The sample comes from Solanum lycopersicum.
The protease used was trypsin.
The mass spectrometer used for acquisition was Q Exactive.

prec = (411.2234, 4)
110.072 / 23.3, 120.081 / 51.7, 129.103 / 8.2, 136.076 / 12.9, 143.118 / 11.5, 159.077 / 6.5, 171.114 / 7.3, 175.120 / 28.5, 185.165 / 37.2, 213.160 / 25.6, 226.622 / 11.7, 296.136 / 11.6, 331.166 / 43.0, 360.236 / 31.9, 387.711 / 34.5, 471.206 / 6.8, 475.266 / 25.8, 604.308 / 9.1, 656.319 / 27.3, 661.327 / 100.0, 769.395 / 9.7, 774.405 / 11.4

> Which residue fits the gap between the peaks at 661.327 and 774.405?
With a residue mass of 113.084, leucine or isoleucine (L/I) matches the gap of 113.078.

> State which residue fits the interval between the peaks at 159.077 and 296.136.
Measured gap 137.059 versus residue mass 137.059: a match to histidine (H).

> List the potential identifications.
- ASHVGFGLVLGEDGKR	99%

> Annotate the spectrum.
175.120: y1, 360.236: y3, 475.266: y4, 604.308: y5, 661.327: y6, 331.166: y6^2, 774.405: y7, 387.711: y7^2, 159.077: b2, 296.136: b3, 656.319: b7, 769.395: b8, 143.118: internal GL-CO, 171.114: internal GL, 185.165: internal LV-CO, 213.160: internal LV, 110.072: Imm-H, 120.081: Imm-F